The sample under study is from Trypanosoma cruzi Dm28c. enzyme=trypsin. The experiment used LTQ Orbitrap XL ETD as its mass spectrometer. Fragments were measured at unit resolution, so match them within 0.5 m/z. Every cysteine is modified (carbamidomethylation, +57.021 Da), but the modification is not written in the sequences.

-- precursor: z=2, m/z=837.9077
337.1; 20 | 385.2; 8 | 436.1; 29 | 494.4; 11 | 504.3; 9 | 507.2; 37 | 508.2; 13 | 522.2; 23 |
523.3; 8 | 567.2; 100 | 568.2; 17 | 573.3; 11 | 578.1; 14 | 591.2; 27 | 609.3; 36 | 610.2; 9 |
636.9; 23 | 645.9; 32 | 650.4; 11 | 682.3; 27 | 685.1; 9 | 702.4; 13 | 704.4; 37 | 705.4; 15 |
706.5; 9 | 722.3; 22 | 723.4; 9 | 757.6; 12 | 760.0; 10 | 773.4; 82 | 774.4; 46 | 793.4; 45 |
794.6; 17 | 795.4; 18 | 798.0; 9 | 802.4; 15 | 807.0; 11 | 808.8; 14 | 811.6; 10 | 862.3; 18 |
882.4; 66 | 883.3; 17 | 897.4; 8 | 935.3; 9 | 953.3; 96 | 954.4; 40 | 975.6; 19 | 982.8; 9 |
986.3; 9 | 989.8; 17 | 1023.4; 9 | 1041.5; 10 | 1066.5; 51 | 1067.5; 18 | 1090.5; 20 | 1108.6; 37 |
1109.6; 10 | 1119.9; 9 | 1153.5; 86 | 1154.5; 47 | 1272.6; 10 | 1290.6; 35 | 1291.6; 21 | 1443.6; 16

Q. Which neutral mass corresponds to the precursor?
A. Multiplying (m/z − 1.00728) by 2 gives a neutral mass of 1673.801 Da.

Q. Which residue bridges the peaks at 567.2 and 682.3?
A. That is a gap of 115.1, so it matches aspartate (D) (residue mass 115.0).

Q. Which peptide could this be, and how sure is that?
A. [Acetyl]-TQLHSIASLDYGDGR
Certainty: firm

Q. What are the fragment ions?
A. b3 = 385.2; b4 = 522.2; b4 iso1 = 523.3; y5 = 567.2; y5 iso1 = 568.2; b5-H2O = 591.2; b5 = 609.3; b5 iso1 = 610.2; y12 2+ = 645.9; y6 = 682.3; y13 2+ = 702.4; b6-H2O = 704.4; b6 = 722.3; b6 iso1 = 723.4; b7 = 793.4; y7 = 795.4; y8 = 882.4; y8 iso1 = 883.3; y9 = 953.3; y9 iso1 = 954.4; y10 = 1066.5; y10 iso1 = 1067.5; b10-H2O = 1090.5; b10 = 1108.6; b10 iso1 = 1109.6; y11 = 1153.5; y11 iso1 = 1154.5; y12-H2O = 1272.6; y12 = 1290.6; y12 iso1 = 1291.6; b13 = 1443.6

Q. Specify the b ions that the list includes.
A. b3, b4, b5, b6, b7, b10 and b13.

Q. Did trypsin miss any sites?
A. The peptide contains none.